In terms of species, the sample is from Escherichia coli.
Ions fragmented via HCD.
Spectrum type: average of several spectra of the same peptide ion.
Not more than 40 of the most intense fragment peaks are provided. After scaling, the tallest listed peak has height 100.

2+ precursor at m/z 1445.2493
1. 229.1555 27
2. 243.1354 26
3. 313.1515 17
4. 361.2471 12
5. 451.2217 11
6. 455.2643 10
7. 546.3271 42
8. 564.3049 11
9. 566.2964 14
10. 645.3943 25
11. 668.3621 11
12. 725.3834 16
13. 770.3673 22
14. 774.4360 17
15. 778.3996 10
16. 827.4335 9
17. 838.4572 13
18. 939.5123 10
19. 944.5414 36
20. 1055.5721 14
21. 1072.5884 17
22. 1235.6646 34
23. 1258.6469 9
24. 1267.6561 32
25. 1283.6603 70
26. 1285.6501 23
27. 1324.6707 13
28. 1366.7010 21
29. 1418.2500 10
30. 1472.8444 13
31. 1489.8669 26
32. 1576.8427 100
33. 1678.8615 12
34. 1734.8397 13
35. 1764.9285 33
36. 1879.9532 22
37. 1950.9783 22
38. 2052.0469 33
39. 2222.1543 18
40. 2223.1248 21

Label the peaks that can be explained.
243.1354 = b2 | 313.1515 = PSGA internal | 361.2471 = y3 | 546.3271 = y5 | 645.3943 = y6 | 668.3621 = b7 | 725.3834 = b8 | 774.4360 = y7 | 838.4572 = b9 | 939.5123 = b10 | 944.5414 = y9 | 1055.5721 = y10-NH3 | 1072.5884 = y10 | 1235.6646 = y11 | 1258.6469 = y25-H2O++ | 1267.6561 = y25++ | 1366.7010 = y12 | 1576.8427 = y14 | 1764.9285 = y16 | 1879.9532 = y17 | 1950.9783 = y18 | 2052.0469 = y19 | 2222.1543 = y21 | 2223.1248 = y21 isotope

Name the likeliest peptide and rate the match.
LELPSGAGLTADSTPLMYQGLEVGQLTK [99%]

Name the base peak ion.
The ion y14 accounts for m/z 1576.8427: the last 14 residues (PLMYQGLEVGQLTK), charge 1+.

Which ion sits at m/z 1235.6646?
m/z 1235.6646 is due to y11, that is, the last 11 residues (YQGLEVGQLTK), charge 1+.

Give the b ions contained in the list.
b2, b7, b8, b9 and b10.

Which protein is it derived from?
Lipophilic envelope-spanning tunnel protein B (letB, P76272), residues 285 to 312.